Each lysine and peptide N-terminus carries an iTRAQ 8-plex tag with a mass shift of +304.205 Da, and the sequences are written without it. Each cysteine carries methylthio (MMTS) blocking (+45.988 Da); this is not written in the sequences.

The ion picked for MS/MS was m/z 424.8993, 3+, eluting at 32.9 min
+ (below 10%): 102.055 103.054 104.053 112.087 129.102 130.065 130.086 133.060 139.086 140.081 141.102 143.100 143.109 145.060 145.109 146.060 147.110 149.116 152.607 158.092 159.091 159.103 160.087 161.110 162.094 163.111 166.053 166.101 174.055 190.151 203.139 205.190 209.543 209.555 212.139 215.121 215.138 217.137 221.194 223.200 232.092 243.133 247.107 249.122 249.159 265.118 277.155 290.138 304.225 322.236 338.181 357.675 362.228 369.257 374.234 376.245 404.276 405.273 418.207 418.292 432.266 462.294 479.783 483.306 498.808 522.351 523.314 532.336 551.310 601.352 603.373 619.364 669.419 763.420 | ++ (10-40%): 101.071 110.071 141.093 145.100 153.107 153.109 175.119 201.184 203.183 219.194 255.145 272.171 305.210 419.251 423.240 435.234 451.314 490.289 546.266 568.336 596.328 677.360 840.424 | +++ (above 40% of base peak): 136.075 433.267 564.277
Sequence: QYLEYPR
P(correct): 0.99
Mods: only the fixed ones; Theoretical neutral mass: 1271.6817 Da; Precursor error: -4.4 ppm; Share of listed intensity explained: 44%; Bond coverage: 6 of 6
Fragment ions:
| m/z | ion |
|---|---|
| 101.071 | immonium Q |
| 102.055 | immonium E |
| 112.087 | immonium R-NH3 |
| 136.075 | immonium Y |
| 158.092 | y1-NH3 |
| 175.119 | y1 |
| 255.145 | y2-NH3 |
| 272.171 | y2 |
| 305.210 | intact tag |
| 405.273 | a1 |
| 418.207 | y3-NH3 |
| 433.267 | b1 |
| 435.234 | y3 |
| 546.266 | y4-H2O |
| 564.277 | y4 |
| 568.336 | a2 |
| 596.328 | b2 |
| 677.360 | y5 |
| 840.424 | y6 |

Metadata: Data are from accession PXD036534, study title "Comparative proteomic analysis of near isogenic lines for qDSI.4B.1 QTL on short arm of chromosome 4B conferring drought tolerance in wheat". Sample from Triticum aestivum. Experimental condition: strain: near-isogenic line pair qDSI.4B.1-8; material: flag leaf; time: 7 days after anthesis; fraction: 8. Proteolysis: trypsin. The experiment used Q Exactive HF as its mass spectrometer.